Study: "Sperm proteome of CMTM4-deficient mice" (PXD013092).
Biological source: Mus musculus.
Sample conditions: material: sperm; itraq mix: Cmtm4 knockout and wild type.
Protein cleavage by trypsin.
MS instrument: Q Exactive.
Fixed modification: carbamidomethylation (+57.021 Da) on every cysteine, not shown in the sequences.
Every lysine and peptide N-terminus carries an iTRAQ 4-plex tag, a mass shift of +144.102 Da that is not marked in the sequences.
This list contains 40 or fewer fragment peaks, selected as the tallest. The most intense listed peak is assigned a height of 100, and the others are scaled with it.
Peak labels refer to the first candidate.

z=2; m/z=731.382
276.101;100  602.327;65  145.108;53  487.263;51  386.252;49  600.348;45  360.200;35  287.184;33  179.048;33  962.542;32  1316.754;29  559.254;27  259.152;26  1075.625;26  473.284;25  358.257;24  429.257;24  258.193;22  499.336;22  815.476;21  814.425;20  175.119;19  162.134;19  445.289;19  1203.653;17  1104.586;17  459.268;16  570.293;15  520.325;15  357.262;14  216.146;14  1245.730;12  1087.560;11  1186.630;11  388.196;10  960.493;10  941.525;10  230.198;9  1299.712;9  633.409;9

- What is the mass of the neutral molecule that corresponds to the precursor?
  1460.749 Da, the result of (m/z minus 1.00728) times 2.

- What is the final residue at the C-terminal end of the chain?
  Cysteine (C)

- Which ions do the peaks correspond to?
  y1 (179.048), y2 (276.101), b2 (388.196), b3 (487.263), b4 (600.348), b7 (960.493), b6-H2O (814.425), a2 (360.200), a3 (459.268), whole tag (145.108)

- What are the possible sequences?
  {"ENVIMTQILPC": "confident"}

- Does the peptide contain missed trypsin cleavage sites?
  Missed cleavages: none.

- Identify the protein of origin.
  Serine/threonine-protein phosphatase 2A 65 kDa regulatory subunit A alpha isoform (Ppp2r1a, Q76MZ3), residues 319 to 329.